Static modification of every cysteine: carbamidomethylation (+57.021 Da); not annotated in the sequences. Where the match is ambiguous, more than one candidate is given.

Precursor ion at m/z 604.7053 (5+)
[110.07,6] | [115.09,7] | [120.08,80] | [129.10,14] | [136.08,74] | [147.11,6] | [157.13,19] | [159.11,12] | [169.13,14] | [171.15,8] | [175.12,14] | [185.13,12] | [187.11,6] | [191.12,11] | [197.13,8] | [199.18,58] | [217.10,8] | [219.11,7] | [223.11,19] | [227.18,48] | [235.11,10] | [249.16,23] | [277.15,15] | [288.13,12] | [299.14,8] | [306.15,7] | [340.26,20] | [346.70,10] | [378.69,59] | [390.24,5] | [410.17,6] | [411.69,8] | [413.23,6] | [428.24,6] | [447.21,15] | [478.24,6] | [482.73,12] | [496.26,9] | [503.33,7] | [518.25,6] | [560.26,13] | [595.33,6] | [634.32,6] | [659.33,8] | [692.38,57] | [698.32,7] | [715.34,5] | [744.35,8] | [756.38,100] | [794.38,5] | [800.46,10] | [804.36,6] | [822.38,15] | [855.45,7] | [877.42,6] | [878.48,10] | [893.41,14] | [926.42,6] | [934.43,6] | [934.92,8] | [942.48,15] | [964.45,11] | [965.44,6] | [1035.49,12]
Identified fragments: 110.07 -> immonium H, 120.08 -> immonium F, 136.08 -> immonium Y, 159.11 -> VS-CO internal, 169.13 -> VP-CO internal, 175.12 -> y1, 187.11 -> VS internal, 191.12 -> AF-CO internal, 197.13 -> VP internal, 199.18 -> a2, 217.10 -> FS-H2O internal, 219.11 -> AF internal, 227.18 -> b2, 235.11 -> FS internal, 249.16 -> LY-CO internal, 277.15 -> LY internal, 288.13 -> AFS-H2O internal, 306.15 -> AFS internal, 340.26 -> b3, 346.70 -> y6-CH4SO++, 378.69 -> y6++, 390.24 -> ILY internal, 413.23 -> y3, 478.24 -> PGSHV internal, 496.26 -> y4-CH4SO, 560.26 -> y4, 595.33 -> y5-CH4SO, 659.33 -> y5, 692.38 -> y6-CH4SO, 756.38 -> y6, 855.45 -> y7, 878.48 -> y8-CH4SO, 942.48 -> y8
Top candidate: IILYYTEPGSHVSQEAAAFSVPVM(+15.99)THR 90%
Modifications: oxidation on M24 | Precursor mass error: -0.3 ppm | Share of listed intensity explained: 72% | Bonds covered: 9 of 26 | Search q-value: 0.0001 | Precursor neutral mass: 3018.490 Da

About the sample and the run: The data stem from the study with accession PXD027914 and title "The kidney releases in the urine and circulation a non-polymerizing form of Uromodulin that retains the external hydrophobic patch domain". The biological source of the sample is Homo sapiens. Sample details: material: urine; method: Orbitrap Exploris 480, FAIMS 3 compensation voltages, 180 min gradient. The proteins underwent trypsin digestion. Fragmentation: HCD.